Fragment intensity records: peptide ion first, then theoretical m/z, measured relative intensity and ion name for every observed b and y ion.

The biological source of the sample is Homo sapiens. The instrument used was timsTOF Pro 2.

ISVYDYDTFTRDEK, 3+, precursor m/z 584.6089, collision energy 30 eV
```
276.155 : 67 y2
547.283 : 51 y4
587.772 : 96 y9^2
648.331 : 39 y5
726.818 : 84 y11^2
795.400 : 16 y6
819.868 : 73 y13^2
896.447 : 100 y7
1011.474 : 78 y8
1174.537 : 39 y9
1289.564 : 70 y10
1452.628 : 16 y11
```

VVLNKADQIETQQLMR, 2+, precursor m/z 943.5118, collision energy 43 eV
```
426.271 : 39 b4
547.302 : 52 y4
554.366 : 22 b5
625.403 : 12 b6
675.361 : 53 y5
740.430 : 29 b7
776.408 : 100 y6
905.451 : 30 y7
981.573 : 33 b9
1018.535 : 76 y8
1110.615 : 55 b10
1146.594 : 33 y9
1261.620 : 24 y10
1332.658 : 73 y11
1460.753 : 25 y12
1467.780 : 31 b13
1574.796 : 42 y13
```

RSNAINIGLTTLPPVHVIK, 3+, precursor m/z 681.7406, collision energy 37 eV
```
328.677 : 22 b6^2
358.183 : 5 b3
359.265 : 10 y3
385.219 : 25 b7^2
395.253 : 15 y7^2
413.730 : 29 b8^2
429.220 : 32 b4
470.272 : 33 b9^2
496.324 : 30 y4
502.319 : 23 y9^2
542.305 : 24 b5
656.347 : 53 b6
692.445 : 10 y6
694.437 : 9 y13^2
769.432 : 25 b7
789.498 : 100 y7
826.453 : 47 b8
892.513 : 26 b17^2
900.541 : 21 y17^2
902.582 : 12 y8
939.537 : 20 b9
1003.630 : 23 y9
1040.585 : 34 b10
1104.678 : 16 y10
1141.632 : 20 b11
1217.762 : 27 y11
1254.716 : 5 b12
1274.783 : 10 y12
```

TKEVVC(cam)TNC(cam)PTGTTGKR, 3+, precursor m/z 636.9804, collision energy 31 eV
```
230.150 : 9 b2
359.184 : 25 b6^2
359.193 : 18 b3
360.235 : 23 y3
360.704 : 25 y7^2
409.230 : 42 y8^2
458.261 : 10 b4
461.283 : 26 y4
466.729 : 34 b8^2
489.245 : 12 y9^2
546.267 : 22 y10^2
546.744 : 32 b9^2
557.329 : 30 b5
562.331 : 27 y5
596.791 : 10 y11^2
619.352 : 63 y6
676.806 : 23 y12^2
717.360 : 23 b6
720.400 : 41 y7
726.340 : 19 y13^2
775.353 : 9 b14^2
775.874 : 14 y14^2
817.453 : 100 y8
818.408 : 18 b7
840.396 : 24 y15^2
904.443 : 12 y16^2
932.451 : 10 b8
977.483 : 23 y9
1091.526 : 6 y10
1092.481 : 9 b9
1192.574 : 21 y11
1352.604 : 13 y12
```

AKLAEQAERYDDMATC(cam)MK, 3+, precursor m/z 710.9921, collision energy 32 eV
```
200.139 : 30 b2
278.153 : 25 y2
313.223 : 26 b3
384.261 : 22 b4
428.672 : 10 y7^2
438.184 : 26 y3
486.185 : 19 y8^2
499.275 : 8 b9^2
513.303 : 18 b5
539.232 : 5 y4
580.807 : 20 b10^2
610.269 : 10 y5
638.320 : 14 b11^2
641.362 : 4 b6
645.767 : 18 y10^2
695.833 : 38 b12^2
710.289 : 15 y11^2
741.309 : 28 y6
745.807 : 27 y12^2
761.354 : 13 b13^2
796.872 : 22 b14^2
809.837 : 9 y13^2
841.441 : 7 b8
847.396 : 18 b15^2
856.336 : 4 y7
874.358 : 33 y14^2
909.876 : 39 y15^2
927.411 : 8 b16^2
966.418 : 100 y16^2
971.363 : 3 y8
997.543 : 4 b9
1030.466 : 3 y17^2
1134.426 : 21 y9
1290.528 : 4 y10
1419.570 : 11 y11
1490.607 : 3 y12
```

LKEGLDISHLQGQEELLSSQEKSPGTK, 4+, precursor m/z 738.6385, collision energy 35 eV
```
242.186 : 11 b2
371.229 : 26 b3
402.235 : 29 y4
428.250 : 29 b4
481.251 : 47 y9^2
489.267 : 100 y5
497.272 : 44 b9^2
524.767 : 13 y10^2
553.814 : 94 b10^2
581.309 : 45 y11^2
617.362 : 73 y6
746.404 : 12 y7
766.894 : 56 y14^2
839.426 : 33 b15^2
856.477 : 47 b8
859.434 : 72 y16^2
923.463 : 92 y17^2
961.495 : 22 y9
993.536 : 14 b9
1039.542 : 48 b19^2
1048.527 : 24 y10
1048.535 : 38 y19^2
1092.051 : 12 y20^2
1161.611 : 27 y11
```

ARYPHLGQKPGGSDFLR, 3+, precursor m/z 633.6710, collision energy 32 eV
```
313.164 : 65 b5^2
369.706 : 85 b6^2
391.209 : 50 b3
398.217 : 77 b7^2
424.717 : 69 y8^2
435.271 : 95 y3
462.246 : 81 b8^2
488.262 : 77 b4
488.764 : 76 y9^2
526.293 : 100 b9^2
574.820 : 91 b10^2
581.304 : 54 y11^2
625.320 : 77 b5
637.846 : 57 y12^2
694.352 : 73 y6
738.405 : 97 b6
751.373 : 34 y7
795.426 : 16 b7
836.434 : 66 y15^2
848.426 : 51 y8
862.947 : 31 b16^2
923.485 : 61 b8
1051.580 : 35 b9
```

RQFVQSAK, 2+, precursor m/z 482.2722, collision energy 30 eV
```
218.150 : 13 y2
285.167 : 8 b2
305.182 : 35 y3
432.235 : 74 b3
433.241 : 18 y4
531.304 : 100 b4
532.309 : 54 y5
659.362 : 50 b5
679.377 : 6 y6
746.394 : 42 b6
807.436 : 4 y7
817.432 : 22 b7
```

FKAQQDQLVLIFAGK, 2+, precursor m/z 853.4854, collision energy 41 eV
```
275.171 : 99 y3
276.171 : 16 b2
347.208 : 30 b3
422.240 : 78 y4
475.266 : 99 b4
535.324 : 100 y5
648.408 : 54 y6
747.476 : 30 y7
846.410 : 39 b7
860.560 : 29 y8
959.495 : 28 b8
988.619 : 36 y9
1103.646 : 32 y10
1171.647 : 37 b10
1231.704 : 14 y11
1284.731 : 13 b11
1359.763 : 13 y12
1431.799 : 51 b12
1502.837 : 43 b13
```

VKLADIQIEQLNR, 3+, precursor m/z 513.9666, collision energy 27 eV
```
402.246 : 22 y3
412.292 : 71 b4
527.319 : 17 b5
530.305 : 78 y4
640.403 : 36 b6
659.347 : 92 y5
768.461 : 68 b7
772.431 : 100 y6
900.490 : 20 y7
1138.647 : 36 b10
```

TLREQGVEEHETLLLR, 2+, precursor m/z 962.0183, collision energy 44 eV
```
514.371 : 43 y4
615.419 : 100 y5
628.341 : 64 b5
1042.516 : 19 b9
1238.674 : 51 y10
1308.618 : 42 b11
1552.797 : 47 y13
```

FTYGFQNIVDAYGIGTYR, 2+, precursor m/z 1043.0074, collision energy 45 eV
```
338.182 : 43 y2
439.230 : 47 y3
469.208 : 23 b4
496.251 : 44 y4
616.277 : 9 b5
666.357 : 37 y6
744.335 : 100 b6
829.420 : 21 y7
858.378 : 22 b7
900.457 : 18 y8
971.462 : 23 b8
1015.484 : 25 y9
1070.531 : 30 b9
1114.553 : 61 y10
1185.557 : 28 b10
1227.637 : 9 y11
1256.595 : 17 b11
1341.680 : 26 y12
1419.658 : 9 b12
1469.738 : 56 y13
1616.807 : 9 y14
1646.785 : 21 b15
1673.828 : 50 y15
```